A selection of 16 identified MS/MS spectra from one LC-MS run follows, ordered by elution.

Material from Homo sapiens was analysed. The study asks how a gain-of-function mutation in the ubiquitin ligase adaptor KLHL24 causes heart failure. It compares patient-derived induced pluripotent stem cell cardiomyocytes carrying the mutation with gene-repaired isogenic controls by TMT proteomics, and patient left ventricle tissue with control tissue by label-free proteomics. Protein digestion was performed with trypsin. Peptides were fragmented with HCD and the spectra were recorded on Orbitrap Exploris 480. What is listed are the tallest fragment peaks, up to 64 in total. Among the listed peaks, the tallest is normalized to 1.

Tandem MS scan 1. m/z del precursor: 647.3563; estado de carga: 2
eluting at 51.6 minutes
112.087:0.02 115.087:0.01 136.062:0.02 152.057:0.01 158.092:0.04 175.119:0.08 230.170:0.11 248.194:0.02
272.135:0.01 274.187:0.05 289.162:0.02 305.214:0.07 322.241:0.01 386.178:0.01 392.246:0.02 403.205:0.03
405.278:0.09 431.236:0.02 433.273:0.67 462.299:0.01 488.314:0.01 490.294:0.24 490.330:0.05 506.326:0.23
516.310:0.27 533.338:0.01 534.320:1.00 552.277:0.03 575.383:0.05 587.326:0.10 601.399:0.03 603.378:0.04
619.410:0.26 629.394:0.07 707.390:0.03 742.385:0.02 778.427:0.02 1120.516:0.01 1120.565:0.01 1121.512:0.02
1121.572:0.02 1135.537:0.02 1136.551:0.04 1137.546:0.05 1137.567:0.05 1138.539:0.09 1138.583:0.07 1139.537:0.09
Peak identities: y6 587.326; y1 175.119; whole tag 305.214; y1-NH3 158.092; b4 707.390; b5 778.427; immonium R-NH3 112.087; b1 392.246; y3 289.162; y3-NH3 272.135
Candidates:
1) (tmtpro)-STVDAVQGGR	0.90
Protein's organism: Homo sapiens

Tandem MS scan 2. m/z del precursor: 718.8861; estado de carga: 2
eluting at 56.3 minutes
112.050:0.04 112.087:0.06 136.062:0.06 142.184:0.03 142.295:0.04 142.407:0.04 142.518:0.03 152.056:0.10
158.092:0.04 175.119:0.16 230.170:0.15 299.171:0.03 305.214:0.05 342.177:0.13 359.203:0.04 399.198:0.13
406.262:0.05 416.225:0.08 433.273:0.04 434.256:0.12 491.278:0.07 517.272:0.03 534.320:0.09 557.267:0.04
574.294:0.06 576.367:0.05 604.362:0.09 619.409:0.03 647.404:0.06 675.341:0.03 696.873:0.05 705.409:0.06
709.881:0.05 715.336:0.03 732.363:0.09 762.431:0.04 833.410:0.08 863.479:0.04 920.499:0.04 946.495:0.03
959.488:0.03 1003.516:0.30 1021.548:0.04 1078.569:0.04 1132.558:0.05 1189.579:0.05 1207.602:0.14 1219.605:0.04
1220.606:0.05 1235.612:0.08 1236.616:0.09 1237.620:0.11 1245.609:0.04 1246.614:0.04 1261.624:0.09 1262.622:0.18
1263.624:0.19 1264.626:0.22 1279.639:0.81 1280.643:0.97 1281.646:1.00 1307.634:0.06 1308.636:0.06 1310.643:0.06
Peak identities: y11 1003.516; y1 175.119; y3-NH3 342.177; y4-NH3 399.198; b1 434.256; b3 604.362; y8 732.363; y9 833.410; y4 416.225; b2 491.278; immonium R-NH3 112.087; b4 705.409; y6 574.294; p-H2O^2 709.881; a1 406.262; whole tag 305.214; a3 576.367; b5 762.431; y3 359.203; b9 1078.569; y6-NH3 557.267; y1-NH3 158.092; b8 1021.548; b7 920.499; b6 863.479; y7 675.341; y8-NH3 715.336; y5 517.272; y10 946.495
Candidates:
1) (tmtpro)-EGLTGTGTGPSR	0.99
Protein's organism: Homo sapiens

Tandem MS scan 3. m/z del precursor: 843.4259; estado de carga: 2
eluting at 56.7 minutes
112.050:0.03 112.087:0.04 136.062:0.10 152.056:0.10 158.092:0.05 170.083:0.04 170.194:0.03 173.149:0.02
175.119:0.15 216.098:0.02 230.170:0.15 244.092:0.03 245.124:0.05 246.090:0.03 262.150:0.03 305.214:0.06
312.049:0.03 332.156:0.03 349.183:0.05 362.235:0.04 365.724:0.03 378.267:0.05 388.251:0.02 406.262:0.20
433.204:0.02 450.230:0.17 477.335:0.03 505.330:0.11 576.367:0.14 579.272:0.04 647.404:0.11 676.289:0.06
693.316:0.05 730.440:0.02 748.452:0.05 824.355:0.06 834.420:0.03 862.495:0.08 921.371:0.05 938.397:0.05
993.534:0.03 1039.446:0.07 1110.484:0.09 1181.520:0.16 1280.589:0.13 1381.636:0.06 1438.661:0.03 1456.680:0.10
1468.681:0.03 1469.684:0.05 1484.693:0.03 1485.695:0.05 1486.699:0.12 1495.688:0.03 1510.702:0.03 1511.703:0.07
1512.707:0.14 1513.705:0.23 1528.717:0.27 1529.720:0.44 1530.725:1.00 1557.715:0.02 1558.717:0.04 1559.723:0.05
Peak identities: b1 406.262; y4 450.230; y11 1181.520; y1 175.119; b3 576.367; y12 1280.589; b2 505.330; b4 647.404; y10 1110.484; b6 862.495; y9 1039.446; whole tag 305.214; y6-NH3 676.289; y7 824.355; y1-NH3 158.092; y3 349.183; b5 748.452; y8-NH3 921.371; y8 938.397; y6 693.316; y2-NH3 245.124; a1 378.267; y5 579.272; immonium R-NH3 112.087; a2 477.335; y2 262.150; p-H2O^2 834.420; y3-NH3 332.156; b7 993.534; b5-H2O 730.440; y4-NH3 433.204
Candidates:
1) (tmtpro)-TVAATNMNETSSR	0.99

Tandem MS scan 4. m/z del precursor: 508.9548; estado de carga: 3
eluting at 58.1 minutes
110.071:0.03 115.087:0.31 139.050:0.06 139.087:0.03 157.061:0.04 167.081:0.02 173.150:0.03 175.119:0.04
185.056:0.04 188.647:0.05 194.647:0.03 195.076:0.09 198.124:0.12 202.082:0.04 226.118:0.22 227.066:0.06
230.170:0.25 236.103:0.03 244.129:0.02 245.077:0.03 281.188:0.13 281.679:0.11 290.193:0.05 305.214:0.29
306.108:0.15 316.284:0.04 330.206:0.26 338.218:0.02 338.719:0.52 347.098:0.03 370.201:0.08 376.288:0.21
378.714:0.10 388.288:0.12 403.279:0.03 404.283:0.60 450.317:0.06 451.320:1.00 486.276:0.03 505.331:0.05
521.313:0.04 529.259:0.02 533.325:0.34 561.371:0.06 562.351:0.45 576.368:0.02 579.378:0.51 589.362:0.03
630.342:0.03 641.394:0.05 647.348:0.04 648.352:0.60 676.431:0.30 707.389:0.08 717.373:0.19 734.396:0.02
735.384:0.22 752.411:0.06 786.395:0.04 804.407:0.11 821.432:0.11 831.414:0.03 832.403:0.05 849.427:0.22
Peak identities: y1 451.320; b1 404.283; b3 648.352; y3^2 338.719; y2 579.378; y2-NH3 562.351; b2 533.325; y3 676.431; whole tag 305.214; y3-NH3^2 330.206; b5 849.427; b4 735.384; internal PQ 226.118; a1 376.288; b4-H2O 717.373; internal PQ-CO 198.124; y2-NH3^2 281.679; a5 821.432; a4 707.389; y2-H2O 561.371; internal ED-H2O 227.066; b5-NH3 832.403; y2^2 290.193; a2 505.331; internal SN 202.082; b5-H2O 831.414; internal ED 245.077; b3-H2O 630.342
Candidates:
1) (tmtpro)-VEDSNPQK(tmtpro)	0.99
Protein's organism: Homo sapiens

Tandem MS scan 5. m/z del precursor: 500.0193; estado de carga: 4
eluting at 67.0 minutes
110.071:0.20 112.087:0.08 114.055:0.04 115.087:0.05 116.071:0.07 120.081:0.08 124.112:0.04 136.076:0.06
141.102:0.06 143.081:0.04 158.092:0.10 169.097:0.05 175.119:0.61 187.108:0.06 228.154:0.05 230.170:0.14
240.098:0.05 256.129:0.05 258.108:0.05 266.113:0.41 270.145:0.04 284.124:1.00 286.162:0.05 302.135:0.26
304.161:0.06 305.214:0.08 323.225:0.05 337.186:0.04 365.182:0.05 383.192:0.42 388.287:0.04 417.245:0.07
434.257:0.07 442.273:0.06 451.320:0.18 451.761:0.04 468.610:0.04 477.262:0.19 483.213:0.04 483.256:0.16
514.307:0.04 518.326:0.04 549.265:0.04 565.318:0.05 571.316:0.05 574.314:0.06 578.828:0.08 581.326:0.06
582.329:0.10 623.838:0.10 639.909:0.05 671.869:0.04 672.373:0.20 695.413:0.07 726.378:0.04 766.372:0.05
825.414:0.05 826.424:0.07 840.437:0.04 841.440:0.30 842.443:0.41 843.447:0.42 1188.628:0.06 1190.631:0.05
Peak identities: y1 175.119; immonium H 110.071; b2 477.262; y1-NH3 158.092; immonium R-NH3 112.087; whole tag 305.214; b3 574.314; y2 304.161; y6-CH4SO 726.378
Candidates:
1) (tmtpro)-GDPIVQHRPM(ox)LEER	0.90
Protein's organism: Homo sapiens

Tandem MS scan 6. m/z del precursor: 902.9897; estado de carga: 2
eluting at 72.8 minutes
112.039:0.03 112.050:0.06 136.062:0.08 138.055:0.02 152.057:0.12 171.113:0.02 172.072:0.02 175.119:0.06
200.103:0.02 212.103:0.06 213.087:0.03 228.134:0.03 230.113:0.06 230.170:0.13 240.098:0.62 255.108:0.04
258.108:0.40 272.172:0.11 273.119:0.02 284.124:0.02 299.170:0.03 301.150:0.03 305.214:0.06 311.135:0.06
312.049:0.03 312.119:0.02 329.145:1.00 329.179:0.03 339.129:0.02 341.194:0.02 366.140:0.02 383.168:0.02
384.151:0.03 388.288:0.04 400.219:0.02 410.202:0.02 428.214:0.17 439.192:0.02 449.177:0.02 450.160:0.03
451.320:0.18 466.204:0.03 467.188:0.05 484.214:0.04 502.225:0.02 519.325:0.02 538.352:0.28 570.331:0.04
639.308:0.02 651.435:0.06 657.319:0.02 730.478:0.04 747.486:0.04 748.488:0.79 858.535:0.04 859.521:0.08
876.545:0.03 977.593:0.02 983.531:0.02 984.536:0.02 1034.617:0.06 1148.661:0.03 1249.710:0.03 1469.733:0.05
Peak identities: b3 329.145; y4 748.488; b2-H2O 240.098; b2 258.108; y2 538.352; y1 451.320; b4 428.214; y5-NH3 859.521; y7 1034.617; y3 651.435; whole tag 305.214; b3-H2O 311.135; a2 230.113; y5-H2O 858.535; y4-H2O 730.478; internal TNG-H2O 255.108; internal QAV 299.170; y5 876.545; internal VQ 228.134; y8 1148.661; internal VQT 329.179; a3 301.150; y9 1249.710; b3-NH3 312.119; internal TNG 273.119; b6-H2O 639.308; y6 977.593; internal QA 200.103; a4 400.219; b6 657.319; b4-H2O 410.202; internal AV 171.113; internal NG 172.072
Candidates:
1) (ac)-SQAVQTNGTQPLSK(tmtpro)	0.99
Protein's organism: Homo sapiens

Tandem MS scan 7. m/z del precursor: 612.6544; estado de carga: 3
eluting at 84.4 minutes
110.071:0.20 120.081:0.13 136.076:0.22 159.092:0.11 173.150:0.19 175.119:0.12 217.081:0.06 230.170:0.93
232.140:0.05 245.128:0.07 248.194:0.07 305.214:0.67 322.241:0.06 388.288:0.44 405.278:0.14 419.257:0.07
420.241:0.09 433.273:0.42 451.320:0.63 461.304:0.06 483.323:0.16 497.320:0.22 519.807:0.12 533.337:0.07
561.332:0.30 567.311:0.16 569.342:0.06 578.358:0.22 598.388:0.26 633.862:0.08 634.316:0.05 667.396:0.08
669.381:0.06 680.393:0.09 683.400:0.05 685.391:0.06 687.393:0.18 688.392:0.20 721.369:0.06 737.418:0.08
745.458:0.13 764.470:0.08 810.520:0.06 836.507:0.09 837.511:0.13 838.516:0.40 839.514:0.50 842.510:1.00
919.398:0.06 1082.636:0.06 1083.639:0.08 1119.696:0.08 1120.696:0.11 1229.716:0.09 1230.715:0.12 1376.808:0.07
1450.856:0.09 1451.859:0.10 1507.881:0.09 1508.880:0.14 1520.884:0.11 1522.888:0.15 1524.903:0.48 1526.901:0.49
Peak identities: whole tag 305.214; y1 451.320; b2 567.311; immonium F 120.081; b3 680.393; b1 420.241; y3 667.396; b4 737.418
Candidates:
1) (tmtpro)-DFLGSSEESEK(tmtpro)	0.90
Protein's organism: Homo sapiens

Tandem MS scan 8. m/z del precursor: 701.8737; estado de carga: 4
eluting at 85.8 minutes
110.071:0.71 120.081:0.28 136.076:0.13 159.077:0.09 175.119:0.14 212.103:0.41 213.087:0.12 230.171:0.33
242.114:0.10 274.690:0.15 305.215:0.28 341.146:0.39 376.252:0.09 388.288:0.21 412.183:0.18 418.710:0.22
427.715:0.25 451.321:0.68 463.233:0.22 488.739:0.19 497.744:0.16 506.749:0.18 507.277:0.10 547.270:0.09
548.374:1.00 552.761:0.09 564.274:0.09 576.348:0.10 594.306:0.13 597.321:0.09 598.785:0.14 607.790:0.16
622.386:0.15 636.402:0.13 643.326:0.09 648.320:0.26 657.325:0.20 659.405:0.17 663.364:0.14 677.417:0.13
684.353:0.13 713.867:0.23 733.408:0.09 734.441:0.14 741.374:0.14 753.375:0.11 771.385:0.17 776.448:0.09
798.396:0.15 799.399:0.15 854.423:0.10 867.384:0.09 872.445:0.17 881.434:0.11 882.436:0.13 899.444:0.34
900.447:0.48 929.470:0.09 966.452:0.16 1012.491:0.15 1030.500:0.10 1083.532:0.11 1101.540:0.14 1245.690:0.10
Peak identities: immonium H 110.071; y1 451.321; whole tag 305.215; b10-H2O^2 648.320; b11^2 713.867; b10^2 657.325; b9^2 607.790; y3 622.386; b9-H2O^2 598.785; b18-NH3^2 1083.532; b8^2 564.274
Candidates:
1) (tmtpro)-NPNASHSDSVLVQIDATEGNK(tmtpro)	0.90
Protein's organism: Homo sapiens
Further peaks fit a co-eluting peptide: (tmtpro)-SDSFGTPNEAIEPK(tmtpro) [z=3] - b2 507.277; y2 548.374; b3 594.306; y3 677.417; b4 741.374; b5 798.396; b6 899.444

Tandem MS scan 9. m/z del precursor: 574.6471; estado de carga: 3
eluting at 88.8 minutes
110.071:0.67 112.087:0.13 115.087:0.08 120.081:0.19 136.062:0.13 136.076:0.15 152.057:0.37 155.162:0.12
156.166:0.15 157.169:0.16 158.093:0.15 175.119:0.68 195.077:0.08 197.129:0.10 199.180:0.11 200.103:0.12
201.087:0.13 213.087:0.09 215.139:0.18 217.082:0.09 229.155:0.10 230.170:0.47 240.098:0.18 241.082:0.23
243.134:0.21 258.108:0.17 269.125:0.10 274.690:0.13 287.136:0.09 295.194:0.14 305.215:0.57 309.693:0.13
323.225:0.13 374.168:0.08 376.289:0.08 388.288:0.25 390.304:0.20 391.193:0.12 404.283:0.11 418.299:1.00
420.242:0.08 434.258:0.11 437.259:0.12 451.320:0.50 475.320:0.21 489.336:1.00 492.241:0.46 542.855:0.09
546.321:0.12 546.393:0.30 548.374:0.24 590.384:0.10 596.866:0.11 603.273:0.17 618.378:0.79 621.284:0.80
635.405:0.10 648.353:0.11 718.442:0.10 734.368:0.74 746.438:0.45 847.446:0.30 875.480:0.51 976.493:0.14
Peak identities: b1 418.299; b2 489.336; y5 621.284; b3 618.378; y6 734.368; y1 175.119; whole tag 305.215; b5 875.480; y4 492.241; b4 746.438; y7 847.446; internal EL 243.134; a1 390.304; internal EQ-H2O 240.098; internal EL-CO 215.139; y5-H2O 603.273; internal EQ 258.108; y1-NH3 158.093; y8 976.493; internal AE 201.087; immonium R-NH3 112.087; y3 391.193; a4 718.442; a3 590.384; y2-NH3 287.136; internal SE 217.082; y3-NH3 374.168
Candidates:
1) (tmtpro)-LAEQELIETSER	0.99

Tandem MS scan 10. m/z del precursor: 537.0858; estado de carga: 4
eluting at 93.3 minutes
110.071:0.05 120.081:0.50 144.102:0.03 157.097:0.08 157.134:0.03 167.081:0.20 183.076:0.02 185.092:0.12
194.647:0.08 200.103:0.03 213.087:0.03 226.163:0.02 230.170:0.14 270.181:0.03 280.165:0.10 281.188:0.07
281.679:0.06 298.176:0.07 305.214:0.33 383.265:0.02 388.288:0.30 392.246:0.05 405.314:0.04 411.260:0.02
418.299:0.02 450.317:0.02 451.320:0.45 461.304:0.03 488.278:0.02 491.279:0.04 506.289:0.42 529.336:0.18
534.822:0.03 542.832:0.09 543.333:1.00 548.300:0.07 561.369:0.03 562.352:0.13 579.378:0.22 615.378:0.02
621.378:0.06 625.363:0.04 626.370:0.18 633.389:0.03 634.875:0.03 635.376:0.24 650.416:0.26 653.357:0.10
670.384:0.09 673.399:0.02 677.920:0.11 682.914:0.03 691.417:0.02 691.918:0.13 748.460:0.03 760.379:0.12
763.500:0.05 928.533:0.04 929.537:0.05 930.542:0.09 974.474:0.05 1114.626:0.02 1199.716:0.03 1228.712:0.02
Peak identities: b4^2 543.333; immonium F 120.081; y1 451.320; b2 506.289; whole tag 305.214; y3 650.416; b6^2 635.376; y2 579.378; internal PS-H2O 167.081; b6-H2O^2 626.370; y2-NH3 562.352; b7^2 691.918; internal PS 185.092; internal PSL-H2O 280.165; b3 653.357; internal PS-CO 157.097; internal PSL 298.176; y2-NH3^2 281.679; b1 392.246; y4 763.500; a3 625.363; y2-H2O 561.369; b7-H2O^2 682.914; b8^2 748.460; y3-NH3 633.389; internal AQ 200.103; b4-NH3^2 534.822; y1^2 226.163; b2-H2O 488.278; internal PSLL 411.260
Candidates:
1) (tmtpro)-SNFK(tmtpro)PSLLAQK(tmtpro)	0.99
Protein's organism: Homo sapiens

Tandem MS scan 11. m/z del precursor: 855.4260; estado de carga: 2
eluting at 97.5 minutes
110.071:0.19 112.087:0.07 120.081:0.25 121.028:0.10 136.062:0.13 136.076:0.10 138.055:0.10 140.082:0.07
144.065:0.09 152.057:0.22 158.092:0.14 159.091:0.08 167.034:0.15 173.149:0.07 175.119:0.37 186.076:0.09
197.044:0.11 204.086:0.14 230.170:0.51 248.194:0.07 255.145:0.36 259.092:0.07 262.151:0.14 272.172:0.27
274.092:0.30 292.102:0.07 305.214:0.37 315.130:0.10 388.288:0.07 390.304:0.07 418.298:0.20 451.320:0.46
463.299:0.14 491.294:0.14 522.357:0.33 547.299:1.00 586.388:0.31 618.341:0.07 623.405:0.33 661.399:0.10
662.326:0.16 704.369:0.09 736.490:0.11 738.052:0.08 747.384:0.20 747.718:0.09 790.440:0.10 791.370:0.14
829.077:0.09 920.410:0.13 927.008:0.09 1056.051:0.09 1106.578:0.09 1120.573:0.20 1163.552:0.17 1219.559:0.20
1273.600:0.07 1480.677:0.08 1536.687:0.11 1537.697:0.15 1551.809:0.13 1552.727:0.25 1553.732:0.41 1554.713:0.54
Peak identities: y4 547.299; whole tag 305.214; y1 175.119; y2-NH3 255.145; y2 272.172; immonium F 120.081; y10 1219.559; b7 1163.552; y5 662.326; y6 791.370; a1 463.299; b1 491.294; y1-NH3 158.092; y7 920.410; b4 790.440; b3 661.399; immonium W 159.091; immonium R-NH3 112.087
Candidates:
1) (tmtpro)-WGLEEEDFQPR	0.99
Protein's organism: Homo sapiens

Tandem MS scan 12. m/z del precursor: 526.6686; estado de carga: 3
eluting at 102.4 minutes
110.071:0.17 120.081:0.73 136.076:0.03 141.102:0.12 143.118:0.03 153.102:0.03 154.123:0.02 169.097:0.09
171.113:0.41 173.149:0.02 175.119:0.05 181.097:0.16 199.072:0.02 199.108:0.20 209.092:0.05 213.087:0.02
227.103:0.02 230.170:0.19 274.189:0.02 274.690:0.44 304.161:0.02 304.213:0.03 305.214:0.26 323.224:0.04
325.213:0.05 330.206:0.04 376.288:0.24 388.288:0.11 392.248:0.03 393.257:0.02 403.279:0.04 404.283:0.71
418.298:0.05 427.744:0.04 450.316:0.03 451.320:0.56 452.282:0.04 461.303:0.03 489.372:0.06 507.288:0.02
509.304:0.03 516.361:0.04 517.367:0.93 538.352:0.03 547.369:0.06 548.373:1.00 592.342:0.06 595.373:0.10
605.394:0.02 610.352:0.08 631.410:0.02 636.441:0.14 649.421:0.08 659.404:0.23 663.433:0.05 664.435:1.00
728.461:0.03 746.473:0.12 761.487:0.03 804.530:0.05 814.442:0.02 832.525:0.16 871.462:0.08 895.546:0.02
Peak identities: y2 548.373; b3 664.435; b2 517.367; immonium F 120.081; b1 404.283; y1 451.320; y2^2 274.690; internal PT-CO 171.113; whole tag 305.214; a1 376.288; internal PT 199.108; internal PT-H2O 181.097; b5 832.525; a3 636.441; y4 746.473; internal PA-CO 141.102; internal PA 169.097; y3 649.421; a2 489.372; y3^2 325.213; a5 804.530; b4 761.487; y4-H2O 728.461; y3-H2O 631.410
Candidates:
1) (tmtpro)-VIFPAPTPK(tmtpro)	0.99
Protein's organism: Homo sapiens
Further peaks fit a co-eluting peptide: (tmtpro)-FGTFGGLGSK(tmtpro) [z=3] - b2 509.304; y2 538.352; y3 595.373; b3 610.352; b5 814.442; b6 871.462

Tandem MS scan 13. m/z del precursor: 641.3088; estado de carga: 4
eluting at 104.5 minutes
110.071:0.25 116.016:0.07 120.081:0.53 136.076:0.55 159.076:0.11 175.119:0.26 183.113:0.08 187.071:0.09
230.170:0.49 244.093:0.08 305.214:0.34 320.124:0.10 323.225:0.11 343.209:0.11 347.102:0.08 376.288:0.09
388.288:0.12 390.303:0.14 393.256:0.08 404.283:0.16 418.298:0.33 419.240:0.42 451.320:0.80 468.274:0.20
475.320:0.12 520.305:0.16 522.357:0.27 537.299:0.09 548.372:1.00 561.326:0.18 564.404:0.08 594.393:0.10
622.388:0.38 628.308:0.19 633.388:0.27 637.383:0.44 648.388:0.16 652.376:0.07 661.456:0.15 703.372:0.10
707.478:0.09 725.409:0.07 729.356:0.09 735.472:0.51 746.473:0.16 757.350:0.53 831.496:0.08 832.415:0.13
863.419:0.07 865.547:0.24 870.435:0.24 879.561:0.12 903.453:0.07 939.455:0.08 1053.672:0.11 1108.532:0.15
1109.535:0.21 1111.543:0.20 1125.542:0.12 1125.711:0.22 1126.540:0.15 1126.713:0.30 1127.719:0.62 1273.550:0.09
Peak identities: y1 451.320; immonium Y 136.076; immonium F 120.081; b3 757.350; y3 637.383; whole tag 305.214; y2 522.357; b4 870.435; b1 468.274; b2 628.308; internal FGD 320.124; a3 729.356; b8 1273.550; internal ADG 244.093; internal C(cam)AD 347.102
Candidates:
1) (tmtpro)-YC(cam)ELC(cam)ADGYFGDAVDAK(tmtpro)	0.99
Protein's organism: Homo sapiens

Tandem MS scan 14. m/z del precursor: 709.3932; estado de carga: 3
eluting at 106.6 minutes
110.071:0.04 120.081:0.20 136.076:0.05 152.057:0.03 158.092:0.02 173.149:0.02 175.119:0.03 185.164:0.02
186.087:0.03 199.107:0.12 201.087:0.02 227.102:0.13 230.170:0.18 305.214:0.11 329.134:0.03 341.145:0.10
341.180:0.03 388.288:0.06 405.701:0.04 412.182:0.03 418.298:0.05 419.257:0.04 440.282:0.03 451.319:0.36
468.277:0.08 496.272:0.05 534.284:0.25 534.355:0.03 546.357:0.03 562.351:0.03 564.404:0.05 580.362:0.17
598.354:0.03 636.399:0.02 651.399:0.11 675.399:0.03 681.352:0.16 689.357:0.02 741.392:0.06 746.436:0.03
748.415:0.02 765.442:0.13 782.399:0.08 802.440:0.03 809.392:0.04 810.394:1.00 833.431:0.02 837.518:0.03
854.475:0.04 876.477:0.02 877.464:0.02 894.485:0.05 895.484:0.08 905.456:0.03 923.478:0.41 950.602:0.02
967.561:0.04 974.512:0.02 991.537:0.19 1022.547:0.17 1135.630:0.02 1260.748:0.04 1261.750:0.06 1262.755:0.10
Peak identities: b4 810.394; b5 923.478; y1 451.319; b2 534.284; immonium F 120.081; y6 991.537; y2 580.362; b6 1022.547; b3 681.352; y4 765.442; internal PE 227.102; internal PE-CO 199.107; whole tag 305.214; y3 651.399; internal PEN 341.145; a5 895.484; a4 782.399; y6^2 496.272; y5 894.485; b1 419.257; y2-H2O 562.351; internal PENA 412.182; internal NA 186.087; y5-H2O 876.477; internal AE 201.087; b7 1135.630; y5-NH3 877.464; y4-NH3 748.415; internal NA-CO 158.092; y6-NH3 974.512
Candidates:
1) (tmtpro)-NDFEIVLPENAEK(tmtpro)	0.99
Protein's organism: Homo sapiens

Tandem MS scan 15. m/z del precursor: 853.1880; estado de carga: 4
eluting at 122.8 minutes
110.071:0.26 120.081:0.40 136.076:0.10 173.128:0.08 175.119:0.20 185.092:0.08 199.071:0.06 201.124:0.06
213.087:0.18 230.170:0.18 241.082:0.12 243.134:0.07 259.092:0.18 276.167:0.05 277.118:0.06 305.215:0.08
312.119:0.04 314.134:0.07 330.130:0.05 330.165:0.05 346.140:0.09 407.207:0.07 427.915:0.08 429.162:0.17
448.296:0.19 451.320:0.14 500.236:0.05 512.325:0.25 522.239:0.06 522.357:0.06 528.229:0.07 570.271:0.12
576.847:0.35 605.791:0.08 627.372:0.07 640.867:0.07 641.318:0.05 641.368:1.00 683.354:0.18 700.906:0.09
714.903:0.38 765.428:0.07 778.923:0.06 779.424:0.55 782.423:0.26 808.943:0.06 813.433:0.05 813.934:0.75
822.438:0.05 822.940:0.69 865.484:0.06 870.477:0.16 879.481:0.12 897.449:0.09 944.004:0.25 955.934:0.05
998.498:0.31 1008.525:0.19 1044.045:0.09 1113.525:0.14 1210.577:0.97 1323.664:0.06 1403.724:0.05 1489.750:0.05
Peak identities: b6^2 641.368; y10 1210.577; b9-H2O^2 813.934; b9^2 822.940; b8^2 779.424; immonium F 120.081; b7^2 714.903; b5^2 576.847; y8 998.498; y6 782.423; b4^2 512.325; b11^2 944.004; y1 175.119; b12^2 1008.525; b3^2 448.296; internal EE 259.092; internal PD 213.087; y5 683.354; internal PDTD 429.162; b10-H2O^2 870.477; y9 1113.525; b10^2 879.481; y4 570.271; internal EE-H2O 241.082; immonium Y 136.076; y7 897.449; b13^2 1044.045; whole tag 305.215; internal SI-CO 173.128; internal PD-CO 185.092; y10^2 605.791; internal IE 243.134; internal PDT 314.134; y3 407.207; internal PDTDV 528.229; y11 1323.664; internal SI 201.124; internal EF 277.118; y2 276.167; internal ESI 330.165; internal PDTDVL 641.318; internal EEA 330.130; internal EEA-H2O 312.119
Candidates:
1) (tmtpro)-GTK(tmtpro)QEEFESIEEALPDTDVLYMTR	0.99
Protein's organism: Homo sapiens

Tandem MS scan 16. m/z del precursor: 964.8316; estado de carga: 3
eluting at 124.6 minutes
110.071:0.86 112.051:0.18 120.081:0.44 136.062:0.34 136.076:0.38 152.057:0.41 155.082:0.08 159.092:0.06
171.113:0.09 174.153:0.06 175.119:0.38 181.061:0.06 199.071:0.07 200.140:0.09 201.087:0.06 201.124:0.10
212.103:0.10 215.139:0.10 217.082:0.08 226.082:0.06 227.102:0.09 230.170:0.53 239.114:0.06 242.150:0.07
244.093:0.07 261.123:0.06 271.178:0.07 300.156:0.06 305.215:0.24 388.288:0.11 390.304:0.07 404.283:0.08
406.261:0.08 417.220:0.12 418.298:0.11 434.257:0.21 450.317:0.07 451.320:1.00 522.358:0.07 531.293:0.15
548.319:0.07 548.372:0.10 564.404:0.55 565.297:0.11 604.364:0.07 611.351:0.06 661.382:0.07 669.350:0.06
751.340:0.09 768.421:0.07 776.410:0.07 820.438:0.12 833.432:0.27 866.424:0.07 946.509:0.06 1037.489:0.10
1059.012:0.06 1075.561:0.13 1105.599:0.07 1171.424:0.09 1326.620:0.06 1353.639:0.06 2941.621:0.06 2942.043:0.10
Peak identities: immonium F 120.081; y1 175.119; b5 833.432; whole tag 305.215; b1 434.257; b7 1075.561; y3 417.220; a1 406.261; y9 1105.599; b4 776.410; b3 661.382; b6 946.509
Candidates:
1) (tmtpro)-EVQDGIELQAGDEVEFSVILNQR	0.90
Protein's organism: Homo sapiens